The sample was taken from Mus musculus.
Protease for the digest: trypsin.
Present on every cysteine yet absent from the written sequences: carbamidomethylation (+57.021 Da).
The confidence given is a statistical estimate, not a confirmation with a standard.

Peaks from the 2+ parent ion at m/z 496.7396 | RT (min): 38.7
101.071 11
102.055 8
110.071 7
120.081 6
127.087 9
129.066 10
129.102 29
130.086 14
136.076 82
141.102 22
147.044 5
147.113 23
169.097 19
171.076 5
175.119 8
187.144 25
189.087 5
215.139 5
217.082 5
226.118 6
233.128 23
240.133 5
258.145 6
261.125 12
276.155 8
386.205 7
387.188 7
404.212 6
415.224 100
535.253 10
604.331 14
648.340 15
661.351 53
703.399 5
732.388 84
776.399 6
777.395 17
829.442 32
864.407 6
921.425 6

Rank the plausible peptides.
AGSELCEVK (highly likely, 95%)

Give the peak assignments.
{"a2": 101.071, "imm(E)": 102.055, "b2": 129.066, "y1-H2O": 129.102, "y1-NH3": 130.086, "y1": 147.113, "y4": 535.253, "y5": 648.340, "y7": 864.407, "y8": 921.425}
Likely co-fragmented peptide: YPAGSLQEK, 2+, precursor 496.76. Ions: b2 261.125, y2 276.155, y3 404.212, y5 604.331, y6 661.351, y7 732.388, y8 829.442